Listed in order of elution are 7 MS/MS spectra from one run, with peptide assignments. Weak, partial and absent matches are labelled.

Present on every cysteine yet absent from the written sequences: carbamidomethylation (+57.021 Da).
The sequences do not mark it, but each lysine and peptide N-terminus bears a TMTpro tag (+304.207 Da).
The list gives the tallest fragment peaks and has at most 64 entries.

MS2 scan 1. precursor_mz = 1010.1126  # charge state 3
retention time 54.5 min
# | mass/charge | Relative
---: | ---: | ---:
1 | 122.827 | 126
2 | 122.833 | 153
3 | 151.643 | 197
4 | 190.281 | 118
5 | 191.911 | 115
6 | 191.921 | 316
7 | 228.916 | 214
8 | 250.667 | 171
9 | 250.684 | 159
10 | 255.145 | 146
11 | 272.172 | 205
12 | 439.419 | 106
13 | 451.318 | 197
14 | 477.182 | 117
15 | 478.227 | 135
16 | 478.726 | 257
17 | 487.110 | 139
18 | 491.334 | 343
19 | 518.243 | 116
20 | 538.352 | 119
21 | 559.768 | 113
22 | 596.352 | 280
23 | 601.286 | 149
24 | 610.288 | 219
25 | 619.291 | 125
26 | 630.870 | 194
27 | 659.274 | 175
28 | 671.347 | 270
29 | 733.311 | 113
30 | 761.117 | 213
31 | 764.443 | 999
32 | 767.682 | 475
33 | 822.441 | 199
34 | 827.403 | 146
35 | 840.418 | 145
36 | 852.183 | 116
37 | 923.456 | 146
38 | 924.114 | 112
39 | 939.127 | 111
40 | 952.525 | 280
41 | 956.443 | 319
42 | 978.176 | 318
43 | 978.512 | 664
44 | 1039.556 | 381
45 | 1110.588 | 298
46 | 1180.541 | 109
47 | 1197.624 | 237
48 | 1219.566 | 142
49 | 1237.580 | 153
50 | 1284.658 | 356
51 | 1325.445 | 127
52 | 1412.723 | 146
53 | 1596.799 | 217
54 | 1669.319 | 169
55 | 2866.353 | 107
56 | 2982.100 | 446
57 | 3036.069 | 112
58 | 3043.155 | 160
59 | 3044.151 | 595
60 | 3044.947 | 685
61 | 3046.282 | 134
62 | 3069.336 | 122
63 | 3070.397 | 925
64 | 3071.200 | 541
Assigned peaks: 272.172 (y2+) | 596.352 (y5+) | 764.443 (y7+) | 952.525 (y9+) | 1039.556 (y10+) | 1110.588 (y11+) | 1197.624 (y12+) | 1284.658 (y13+) | 1412.723 (y14+) | 1596.799 (y16+) | 671.347 (b3+) | 255.145 (y2-NH3+) | 840.418 (y17-H3PO4++) | 827.403 (b5-H3PO4+) | 478.227 (b6-H3PO4++)
Possible sequences:
1) NHDSS[Phospho]QPTT[Phospho]PSQSSASSTPAPNLPR (35%)
2) NHDS[Phospho]SQPTT[Phospho]PSQSSASSTPAPNLPR (35%)
3) NHDSSQPT[Phospho]T[Phospho]PSQSSASSTPAPNLPR (15%)
Positional isomers that this scan does not fully resolve.
From protein: Multivesicular body subunit 12B (Mvb12b, Q6KAU4)
Taxon: Mus musculus

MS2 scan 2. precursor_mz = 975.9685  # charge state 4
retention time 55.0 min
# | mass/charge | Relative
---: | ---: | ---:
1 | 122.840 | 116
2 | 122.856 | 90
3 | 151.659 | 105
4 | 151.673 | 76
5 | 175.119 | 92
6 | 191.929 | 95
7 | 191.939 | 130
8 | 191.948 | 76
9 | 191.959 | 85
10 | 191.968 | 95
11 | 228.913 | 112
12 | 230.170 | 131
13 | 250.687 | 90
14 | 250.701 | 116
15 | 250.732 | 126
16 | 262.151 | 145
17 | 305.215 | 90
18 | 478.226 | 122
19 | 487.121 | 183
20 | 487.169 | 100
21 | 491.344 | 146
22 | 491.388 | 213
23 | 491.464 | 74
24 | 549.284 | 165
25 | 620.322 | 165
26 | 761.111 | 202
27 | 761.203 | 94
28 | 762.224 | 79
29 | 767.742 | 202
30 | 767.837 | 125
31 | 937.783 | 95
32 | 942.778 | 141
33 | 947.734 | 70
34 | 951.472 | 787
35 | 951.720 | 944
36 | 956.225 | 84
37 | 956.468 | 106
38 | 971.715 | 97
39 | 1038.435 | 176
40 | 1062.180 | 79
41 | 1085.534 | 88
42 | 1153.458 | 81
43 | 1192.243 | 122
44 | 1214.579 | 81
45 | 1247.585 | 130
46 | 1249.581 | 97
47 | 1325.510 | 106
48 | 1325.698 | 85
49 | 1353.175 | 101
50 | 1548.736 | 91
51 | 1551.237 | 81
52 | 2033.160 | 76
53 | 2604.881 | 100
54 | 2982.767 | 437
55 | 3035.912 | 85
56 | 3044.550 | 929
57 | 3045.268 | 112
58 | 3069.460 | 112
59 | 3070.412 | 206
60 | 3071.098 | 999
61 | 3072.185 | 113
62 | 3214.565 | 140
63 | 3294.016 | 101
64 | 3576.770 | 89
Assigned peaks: 175.119 (y1+) | 262.151 (y2+) | 478.226 (y4+) | 1038.435 (y10+) | 1153.458 (y11+) | 549.284 (b2+) | 620.322 (b3+) | 3070.412 (y22-NH3+) | 1325.698 (b16-H3PO4++) | 951.472 (p-H3PO4++++) | 971.715 (p-NH3++++) | 305.215 (whole tag) | 951.720 (p-H3PO4++++ isotope)
Possible sequences:
1) EDAPPEDKES[Phospho]ESEAKLDGETASDSESR (45%)
2) EDAPPEDKESES[Phospho]EAKLDGETASDSESR (45%)
Positional isomers that this scan does not fully resolve.
From protein: Phosphatidate cytidylyltransferase 2 (Cds2, Q99L43)
Taxon: Mus musculus

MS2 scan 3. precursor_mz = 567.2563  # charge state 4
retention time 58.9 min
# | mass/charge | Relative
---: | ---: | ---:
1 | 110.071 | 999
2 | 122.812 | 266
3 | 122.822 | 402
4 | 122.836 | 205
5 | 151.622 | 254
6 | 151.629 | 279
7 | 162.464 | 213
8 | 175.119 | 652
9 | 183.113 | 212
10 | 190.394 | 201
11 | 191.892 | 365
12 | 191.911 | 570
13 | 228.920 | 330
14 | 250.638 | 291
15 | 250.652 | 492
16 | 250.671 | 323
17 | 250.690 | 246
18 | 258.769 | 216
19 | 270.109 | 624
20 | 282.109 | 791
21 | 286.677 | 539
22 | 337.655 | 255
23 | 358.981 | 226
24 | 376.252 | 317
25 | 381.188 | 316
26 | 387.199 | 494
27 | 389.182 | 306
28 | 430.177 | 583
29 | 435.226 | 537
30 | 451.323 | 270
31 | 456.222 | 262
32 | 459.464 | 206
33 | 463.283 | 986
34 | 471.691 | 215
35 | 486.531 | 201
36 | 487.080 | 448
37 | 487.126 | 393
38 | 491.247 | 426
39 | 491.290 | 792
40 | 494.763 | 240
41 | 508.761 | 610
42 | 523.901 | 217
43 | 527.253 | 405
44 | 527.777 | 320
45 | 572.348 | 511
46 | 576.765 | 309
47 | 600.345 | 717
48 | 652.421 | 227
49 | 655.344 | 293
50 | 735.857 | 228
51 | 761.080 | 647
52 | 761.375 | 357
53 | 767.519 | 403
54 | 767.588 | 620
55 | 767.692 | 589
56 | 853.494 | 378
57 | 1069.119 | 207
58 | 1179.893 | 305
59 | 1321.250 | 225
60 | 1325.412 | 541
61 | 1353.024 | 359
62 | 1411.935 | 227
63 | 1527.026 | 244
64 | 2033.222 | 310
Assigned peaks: 175.119 (y1+) | 387.199 (y3+) | 430.177 (y7++) | 376.252 (b1+) | 463.283 (b2+) | 600.345 (b3+) | 435.226 (b6++) | 508.761 (b7++) | 456.222 (y4-H3PO4+) | 527.253 (y5-H3PO4+) | 761.375 (y7-H3PO4+) | 381.188 (y7-H3PO4++) | 471.691 (y8-H3PO4++) | 576.765 (y10-H3PO4++) | 655.344 (b10-H3PO4++) | 572.348 (a3+) | 270.109 (internal-PGD) | 110.071 (imm H)
Possible sequences:
1) ASHPGDFPLT[Phospho]PHAS[Phospho]PDR (99%)
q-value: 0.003
From protein: Semaphorin-6B (Sema6b, O54951)
Taxon: Mus musculus

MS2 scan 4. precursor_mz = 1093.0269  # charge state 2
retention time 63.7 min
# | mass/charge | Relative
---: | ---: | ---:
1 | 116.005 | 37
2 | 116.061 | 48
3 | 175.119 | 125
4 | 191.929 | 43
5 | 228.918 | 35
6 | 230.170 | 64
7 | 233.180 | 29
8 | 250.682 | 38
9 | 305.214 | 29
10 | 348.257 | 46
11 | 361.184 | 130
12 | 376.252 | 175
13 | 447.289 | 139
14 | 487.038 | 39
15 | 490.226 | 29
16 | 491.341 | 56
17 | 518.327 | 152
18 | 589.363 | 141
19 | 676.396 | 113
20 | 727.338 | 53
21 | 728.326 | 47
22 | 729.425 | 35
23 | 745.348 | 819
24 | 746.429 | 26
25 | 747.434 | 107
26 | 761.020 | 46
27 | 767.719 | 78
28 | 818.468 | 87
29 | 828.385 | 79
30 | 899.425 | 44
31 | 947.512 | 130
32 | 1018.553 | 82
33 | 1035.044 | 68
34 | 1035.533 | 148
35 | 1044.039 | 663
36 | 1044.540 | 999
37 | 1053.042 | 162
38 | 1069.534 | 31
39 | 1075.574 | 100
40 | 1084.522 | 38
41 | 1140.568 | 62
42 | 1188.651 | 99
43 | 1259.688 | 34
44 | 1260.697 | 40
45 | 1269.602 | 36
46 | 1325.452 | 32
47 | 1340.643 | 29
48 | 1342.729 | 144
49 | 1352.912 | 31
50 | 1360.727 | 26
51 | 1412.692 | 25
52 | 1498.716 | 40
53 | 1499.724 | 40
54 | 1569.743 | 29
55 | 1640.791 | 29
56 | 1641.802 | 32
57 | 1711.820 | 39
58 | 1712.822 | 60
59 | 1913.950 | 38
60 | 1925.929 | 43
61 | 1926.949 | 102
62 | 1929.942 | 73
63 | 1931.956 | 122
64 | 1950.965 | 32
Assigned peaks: 175.119 (y1+) | 361.184 (y3+) | 490.226 (y4+) | 745.348 (y7+) | 376.252 (b1+) | 447.289 (b2+) | 518.327 (b3+) | 589.363 (b4+) | 676.396 (b5+) | 747.434 (b6+) | 818.468 (b7+) | 947.512 (b8+) | 1018.553 (b9+) | 1075.574 (b10+) | 1188.651 (b11+) | 1259.688 (b12+) | 727.338 (y7-H2O+) | 728.326 (y7-NH3+) | 828.385 (y8-H3PO4+) | 899.425 (y9-H3PO4+) | 1069.534 (y11-H3PO4+) | 1140.568 (y12-H3PO4+) | 1269.602 (y13-H3PO4+) | 1340.643 (y14-H3PO4+) | 1498.716 (y16-H3PO4+) | 1569.743 (y17-H3PO4+) | 1640.791 (y18-H3PO4+) | 1711.820 (y19-H3PO4+) | 729.425 (b6-H2O+) | 1342.729 (b13-H3PO4+) | 348.257 (a1+) | 1044.039 (p-H3PO4++) | 1084.522 (p-NH3++) | 305.214 (whole tag) | 1044.540 (p-H3PO4++ isotope) | 1260.697 (b12+ isotope) | 1499.724 (y16-H3PO4+ isotope) | 1641.802 (y18-H3PO4+ isotope) | 1712.822 (y19-H3PO4+ isotope)
Possible sequences:
1) AAAASAAEAGIAT[Phospho]PGTEGER (99%)
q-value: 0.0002

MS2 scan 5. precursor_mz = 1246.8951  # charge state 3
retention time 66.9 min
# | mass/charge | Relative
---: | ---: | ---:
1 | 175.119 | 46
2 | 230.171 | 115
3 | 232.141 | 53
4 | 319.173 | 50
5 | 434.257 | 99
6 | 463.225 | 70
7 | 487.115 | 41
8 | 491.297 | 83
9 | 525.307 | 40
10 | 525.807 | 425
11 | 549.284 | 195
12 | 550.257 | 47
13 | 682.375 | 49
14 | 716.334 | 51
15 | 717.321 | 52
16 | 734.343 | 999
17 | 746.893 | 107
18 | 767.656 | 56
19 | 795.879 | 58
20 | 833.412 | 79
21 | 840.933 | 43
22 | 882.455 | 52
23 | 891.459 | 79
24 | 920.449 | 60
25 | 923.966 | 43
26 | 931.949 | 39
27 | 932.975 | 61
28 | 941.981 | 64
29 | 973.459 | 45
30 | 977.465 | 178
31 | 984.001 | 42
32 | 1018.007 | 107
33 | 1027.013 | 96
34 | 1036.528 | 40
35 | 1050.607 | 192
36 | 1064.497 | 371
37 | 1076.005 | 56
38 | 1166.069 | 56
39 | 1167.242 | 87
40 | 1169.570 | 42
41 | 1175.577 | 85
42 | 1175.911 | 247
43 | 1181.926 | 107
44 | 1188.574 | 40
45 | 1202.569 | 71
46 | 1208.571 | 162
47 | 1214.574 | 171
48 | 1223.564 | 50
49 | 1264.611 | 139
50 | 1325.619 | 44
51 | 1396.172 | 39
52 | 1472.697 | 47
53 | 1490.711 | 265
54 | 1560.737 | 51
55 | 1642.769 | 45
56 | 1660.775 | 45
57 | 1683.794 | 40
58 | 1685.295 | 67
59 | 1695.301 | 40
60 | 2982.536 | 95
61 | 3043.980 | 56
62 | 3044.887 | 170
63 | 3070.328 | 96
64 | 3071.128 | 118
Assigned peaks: 175.119 (y1+) | 232.141 (y2+) | 319.173 (y3+) | 463.225 (y5+) | 550.257 (y6+) | 734.343 (y8+) | 833.412 (y9+) | 920.449 (y10+) | 977.465 (y11+) | 1064.497 (y12+) | 1264.611 (y14+) | 1490.711 (y16+) | 434.257 (b1+) | 549.284 (b2+) | 491.297 (b3++) | 795.879 (b8++) | 716.334 (y8-H2O+) | 717.321 (y8-NH3+) | 1472.697 (y16-H2O+) | 1050.607 (b4-H3PO4+) | 525.807 (b4-H3PO4++) | 682.375 (b7-H3PO4++) | 746.893 (b8-H3PO4++) | 1660.775 (b9-NH3+) | 840.933 (b10-H3PO4++) | 891.459 (b11-H3PO4++) | 941.981 (b12-H3PO4++) | 1076.005 (b14-H3PO4++)
Possible sequences:
1) EDKS[Phospho]PSEESTTTTS[Phospho]PESISGSVPSSGSSGR (95%)
From protein: UV excision repair protein RAD23 homolog A (Rad23a, P54726)
Taxon: Mus musculus

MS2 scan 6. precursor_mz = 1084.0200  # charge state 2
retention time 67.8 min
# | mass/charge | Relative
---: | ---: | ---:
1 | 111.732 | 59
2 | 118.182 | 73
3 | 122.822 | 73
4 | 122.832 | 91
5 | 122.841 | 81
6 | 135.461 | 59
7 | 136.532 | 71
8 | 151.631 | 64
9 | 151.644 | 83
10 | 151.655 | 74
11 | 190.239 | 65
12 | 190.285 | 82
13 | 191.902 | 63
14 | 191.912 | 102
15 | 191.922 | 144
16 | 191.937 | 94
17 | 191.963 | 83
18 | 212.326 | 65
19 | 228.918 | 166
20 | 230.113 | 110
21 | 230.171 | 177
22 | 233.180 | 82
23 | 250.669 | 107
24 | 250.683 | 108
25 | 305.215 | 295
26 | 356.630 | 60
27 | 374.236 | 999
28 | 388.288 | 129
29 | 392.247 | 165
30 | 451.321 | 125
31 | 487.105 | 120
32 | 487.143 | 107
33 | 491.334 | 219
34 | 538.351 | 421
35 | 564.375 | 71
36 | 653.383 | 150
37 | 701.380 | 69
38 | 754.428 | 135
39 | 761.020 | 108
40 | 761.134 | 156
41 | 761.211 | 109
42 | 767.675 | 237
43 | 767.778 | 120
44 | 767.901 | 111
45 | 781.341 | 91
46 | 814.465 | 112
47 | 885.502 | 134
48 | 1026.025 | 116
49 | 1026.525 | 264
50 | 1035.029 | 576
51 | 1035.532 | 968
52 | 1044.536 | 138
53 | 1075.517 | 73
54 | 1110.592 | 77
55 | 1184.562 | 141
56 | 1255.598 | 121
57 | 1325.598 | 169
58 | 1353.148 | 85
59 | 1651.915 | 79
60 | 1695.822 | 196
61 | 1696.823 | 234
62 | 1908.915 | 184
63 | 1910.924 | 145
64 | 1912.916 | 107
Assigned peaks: 451.321 (y1+) | 538.351 (y2+) | 653.383 (y3+) | 754.428 (y4+) | 1184.562 (y8+) | 1255.598 (y9+) | 1695.822 (y13+) | 701.380 (b4-H3PO4+) | 781.341 (b4-H2O+) | 814.465 (b5-H3PO4+) | 885.502 (b6-H3PO4+) | 1035.029 (p-H3PO4++) | 305.215 (whole tag) | 1035.532 (p-H3PO4++ isotope) | 1696.823 (y13+ isotope)
Possible sequences:
1) S[Phospho]PETIAGEEDTDSK (95%)
From protein: Teashirt homolog 2 (Tshz2, Q68FE9)
Taxon: Mus musculus

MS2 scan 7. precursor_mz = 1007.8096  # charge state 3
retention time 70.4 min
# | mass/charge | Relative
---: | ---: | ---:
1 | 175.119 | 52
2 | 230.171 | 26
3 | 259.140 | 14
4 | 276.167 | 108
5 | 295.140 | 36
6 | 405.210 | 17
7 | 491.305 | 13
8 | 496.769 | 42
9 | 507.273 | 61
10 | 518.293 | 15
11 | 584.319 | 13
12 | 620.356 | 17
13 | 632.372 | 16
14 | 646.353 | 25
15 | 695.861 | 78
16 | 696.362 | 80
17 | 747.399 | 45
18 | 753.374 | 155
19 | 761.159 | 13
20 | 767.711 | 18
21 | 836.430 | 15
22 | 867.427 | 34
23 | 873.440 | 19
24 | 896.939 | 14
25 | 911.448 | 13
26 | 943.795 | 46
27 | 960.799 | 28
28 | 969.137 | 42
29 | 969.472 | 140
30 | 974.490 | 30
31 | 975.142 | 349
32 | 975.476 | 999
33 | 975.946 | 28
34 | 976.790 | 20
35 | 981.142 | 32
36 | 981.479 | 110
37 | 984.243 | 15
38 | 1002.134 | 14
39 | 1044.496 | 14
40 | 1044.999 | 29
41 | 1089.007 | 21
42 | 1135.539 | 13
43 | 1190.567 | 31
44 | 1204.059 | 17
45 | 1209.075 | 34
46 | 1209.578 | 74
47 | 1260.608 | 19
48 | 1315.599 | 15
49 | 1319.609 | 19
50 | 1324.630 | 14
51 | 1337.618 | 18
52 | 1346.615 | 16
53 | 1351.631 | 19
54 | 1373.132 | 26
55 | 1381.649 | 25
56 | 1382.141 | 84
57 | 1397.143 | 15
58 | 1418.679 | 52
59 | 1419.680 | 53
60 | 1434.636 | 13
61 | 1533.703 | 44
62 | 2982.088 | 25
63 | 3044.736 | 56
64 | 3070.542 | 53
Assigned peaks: 175.119 (y1+) | 276.167 (y2+) | 405.210 (y3+) | 518.293 (y4+) | 646.353 (y6+) | 747.399 (y7+) | 507.273 (b2+) | 620.356 (b3+) | 836.430 (b5+) | 496.769 (b6++) | 695.861 (b10++) | 753.374 (b11++) | 867.427 (b13++) | 975.476 (b15++) | 259.140 (y2-NH3+) | 873.440 (y9-H3PO4+) | 974.490 (y10-H3PO4+) | 1190.567 (y12-H3PO4+) | 1319.609 (y13-H3PO4+) | 1418.679 (y14-H3PO4+) | 1533.703 (y15-H3PO4+) | 1044.496 (y20-H3PO4++) | 1209.075 (y23-H3PO4++) | 1089.007 (b18-H3PO4++) | 1324.630 (b23-H3PO4++) | 975.142 (p-H3PO4+++) | 1002.134 (p-NH3+++) | 696.362 (b10++ isotope) | 1044.999 (y20-H3PO4++ isotope) | 1209.578 (y23-H3PO4++ isotope) | 1419.680 (y14-H3PO4+ isotope)
Possible sequences:
1) SDISERPSVDDVESETGS[Phospho]TGALETR (90%)
2) SDISERPSVDDVESET[Phospho]GSTGALETR (10%)
Positional isomers that this scan does not fully resolve.
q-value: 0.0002

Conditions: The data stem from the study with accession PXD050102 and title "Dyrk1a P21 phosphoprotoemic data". Organism(s): Mus musculus. Whole brains snap-frozen, trypsin-digested, fractionated by solid-phase extraction; phosphopeptides enriched by site-specific antibody immunoaffinity (protein A beads); LC-MS/MS on Orbitrap Fusion. Protein cleavage by trypsin. Spectra from Orbitrap Fusion, fragmentation method HCD.